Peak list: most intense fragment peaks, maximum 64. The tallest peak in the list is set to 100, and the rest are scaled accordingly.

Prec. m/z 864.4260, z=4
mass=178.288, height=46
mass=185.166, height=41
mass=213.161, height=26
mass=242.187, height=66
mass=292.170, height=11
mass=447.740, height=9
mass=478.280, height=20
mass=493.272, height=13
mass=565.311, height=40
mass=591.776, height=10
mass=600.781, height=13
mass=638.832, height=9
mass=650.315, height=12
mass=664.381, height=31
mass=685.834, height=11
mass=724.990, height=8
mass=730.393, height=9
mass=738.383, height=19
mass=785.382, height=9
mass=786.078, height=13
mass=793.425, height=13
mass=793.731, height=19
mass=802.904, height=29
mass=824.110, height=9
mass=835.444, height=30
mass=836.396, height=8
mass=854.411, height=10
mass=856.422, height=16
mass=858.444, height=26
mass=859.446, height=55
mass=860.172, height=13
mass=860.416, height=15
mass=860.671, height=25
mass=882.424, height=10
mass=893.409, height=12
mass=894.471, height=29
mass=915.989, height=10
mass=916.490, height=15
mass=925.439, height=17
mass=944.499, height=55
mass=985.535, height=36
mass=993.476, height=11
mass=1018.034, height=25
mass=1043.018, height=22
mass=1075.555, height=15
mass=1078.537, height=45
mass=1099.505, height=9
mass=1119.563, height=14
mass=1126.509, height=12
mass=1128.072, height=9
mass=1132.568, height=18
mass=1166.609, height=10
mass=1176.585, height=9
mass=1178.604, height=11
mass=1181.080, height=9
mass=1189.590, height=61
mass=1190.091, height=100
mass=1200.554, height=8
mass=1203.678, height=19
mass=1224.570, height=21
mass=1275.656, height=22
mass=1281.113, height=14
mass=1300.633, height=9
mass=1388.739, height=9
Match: AKGDGEQVAGGETVANWDPHTMPVITEVSGFVR
Reliability: highly likely
Modifications: none; Bonds covered: 14 of 32; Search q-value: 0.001; From protein: DNA-directed RNA polymerase subunit beta' (rpoC, P0A8T8); Species: Escherichia coli; Measured neutral mass: 3453.675 Da; Cleavage: one end was not made by the enzyme
Peak annotations: 478.280 = y4, 565.311 = y5, 664.381 = y6, 793.425 = y7, 894.471 = y8, 447.740 = y8^2, 1203.678 = y11, 835.444 = y15^2, 1043.018 = y18^2, 1078.537 = y19^2, 1128.072 = y20^2, 1178.604 = y21^2, 785.382 = b8, 856.422 = b9, 1099.505 = b12, 1200.554 = b13, 600.781 = b13^2, 650.315 = b14^2, 685.834 = b15^2, 893.409 = b18^2, 1126.509 = b22^2, 1224.570 = b24^2, 1281.113 = b25^2, 854.411 = b25^3, 1119.563 = y20-17^2, 591.776 = b13-18^2, 860.172 = p-17^4, 860.416 = p-17^4 M+1, 860.671 = p-17^4 M+2

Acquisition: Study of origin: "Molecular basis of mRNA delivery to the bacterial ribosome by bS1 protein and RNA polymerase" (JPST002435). Species: Escherichia coli. Sample details: fraction: peptide SEC fraction 6. Peptides were produced with trypsin as the protease. MS/MS on Orbitrap Fusion Lumos, fragmentation by HCD.